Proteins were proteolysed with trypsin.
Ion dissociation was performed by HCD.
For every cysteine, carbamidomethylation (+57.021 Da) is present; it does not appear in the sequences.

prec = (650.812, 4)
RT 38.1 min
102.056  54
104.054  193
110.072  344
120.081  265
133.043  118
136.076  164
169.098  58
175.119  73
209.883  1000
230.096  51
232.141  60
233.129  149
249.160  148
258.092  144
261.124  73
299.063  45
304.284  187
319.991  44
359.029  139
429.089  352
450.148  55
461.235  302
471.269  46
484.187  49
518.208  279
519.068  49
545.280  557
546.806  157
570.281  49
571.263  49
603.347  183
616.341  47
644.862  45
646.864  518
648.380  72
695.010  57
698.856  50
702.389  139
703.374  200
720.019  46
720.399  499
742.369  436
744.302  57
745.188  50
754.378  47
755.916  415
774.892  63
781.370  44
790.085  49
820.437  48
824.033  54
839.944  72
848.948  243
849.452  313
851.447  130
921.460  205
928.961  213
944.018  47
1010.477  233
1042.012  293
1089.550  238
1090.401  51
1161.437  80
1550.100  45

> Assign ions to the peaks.
m/z 646.86: y11++
m/z 720.40: y12++
m/z 755.92: y13++
m/z 110.07: immonium H
m/z 849.45: y15++ isotope
m/z 1042.01: y18++
m/z 518.21: b4+
m/z 120.08: immonium F
m/z 848.95: y15++
m/z 928.96: y16++
m/z 603.35: y10++
m/z 136.08: immonium Y
m/z 546.81: y9++
m/z 233.13: a2+
m/z 258.09: internal-PC
m/z 133.04: immonium C(cam)
m/z 1161.44: b10+
m/z 261.12: b2+
m/z 175.12: y1+
m/z 839.94: y15-H2O++
m/z 744.30: b6+
m/z 695.01: y18+++
m/z 102.06: immonium E
m/z 1090.40: b9+
m/z 230.10: internal-PC-CO
m/z 484.19: internal-PCPE
m/z 820.44: y14++

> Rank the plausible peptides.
{"PYPCPECGEAFSLSSHLLSHRR": "99%"}

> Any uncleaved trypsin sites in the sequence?
Count: 1. Location: after R21.

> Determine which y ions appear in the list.
y1, y9, y10, y11, y12, y13, y14, y15, y16 and y18.

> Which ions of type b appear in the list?
b2, b4, b6, b9 and b10.

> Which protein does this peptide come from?
Zinc finger protein 697 (ZNF697, Q5TEC3), residues 316 to 337.